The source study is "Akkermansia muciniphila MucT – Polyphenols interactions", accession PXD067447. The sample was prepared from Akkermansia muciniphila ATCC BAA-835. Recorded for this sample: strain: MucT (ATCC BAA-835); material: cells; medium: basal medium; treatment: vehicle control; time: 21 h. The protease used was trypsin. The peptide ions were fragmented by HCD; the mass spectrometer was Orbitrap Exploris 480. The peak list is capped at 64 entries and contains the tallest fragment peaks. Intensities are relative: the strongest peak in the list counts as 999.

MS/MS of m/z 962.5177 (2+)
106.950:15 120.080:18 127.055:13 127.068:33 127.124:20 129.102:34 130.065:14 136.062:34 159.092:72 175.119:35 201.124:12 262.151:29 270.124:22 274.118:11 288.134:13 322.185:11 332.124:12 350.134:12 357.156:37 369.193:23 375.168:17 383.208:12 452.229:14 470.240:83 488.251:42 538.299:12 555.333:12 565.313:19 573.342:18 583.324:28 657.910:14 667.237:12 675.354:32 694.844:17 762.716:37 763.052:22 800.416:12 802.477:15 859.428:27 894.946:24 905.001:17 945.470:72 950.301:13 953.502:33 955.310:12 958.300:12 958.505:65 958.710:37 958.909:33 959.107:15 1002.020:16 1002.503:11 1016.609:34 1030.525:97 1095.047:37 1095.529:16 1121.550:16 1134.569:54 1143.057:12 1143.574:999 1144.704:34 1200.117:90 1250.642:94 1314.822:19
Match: DSFMEGIKTLTGEIVKR (highly likely)
Mods: none
Calculated monoisotopic mass: 1923.0135 Da
Precursor mass error: +3.8 ppm
Explained intensity: 9%
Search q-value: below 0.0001
From protein: DNA topoisomerase (Amuc_0898, B2UQJ6)
Location: 601-617
Precursor neutral mass: 1923.021 Da
Order not shown by the fragments: S2-F3, M4-E5, T9-L10, T11-K16
Annotation:
106.950 15 none
120.080 18 imm(F)
127.055 13 none
127.068 33 none
127.124 20 none
129.102 34 none
130.065 14 none
136.062 34 none
159.092 72 none
175.119 35 y1
201.124 12 none
262.151 29 none
270.124 22 none
274.118 11 none
288.134 13 none
322.185 11 none
332.124 12 b3-H2O
350.134 12 b3
357.156 37 none
369.193 23 none
375.168 17 none
383.208 12 none
452.229 14 none
470.240 83 none
488.251 42 none
538.299 12 none
555.333 12 none
565.313 19 none
573.342 18 none
583.324 28 none
657.910 14 y12++
667.237 12 b6
675.354 32 none
694.844 17 none
762.716 37 none
763.052 22 none
800.416 12 none
802.477 15 y7
859.428 27 none
894.946 24 none
905.001 17 y16++
945.470 72 none
950.301 13 none
953.502 33 parent-H2O++
955.310 12 none
958.300 12 none
958.505 65 none
958.710 37 none
958.909 33 none
959.107 15 none
1002.020 16 none
1002.503 11 none
1016.609 34 y9
1030.525 97 none
1095.047 37 none
1095.529 16 none
1121.550 16 none
1134.569 54 none
1143.057 12 none
1143.574 999 none
1144.704 34 y10
1200.117 90 none
1250.642 94 none
1314.822 19 y12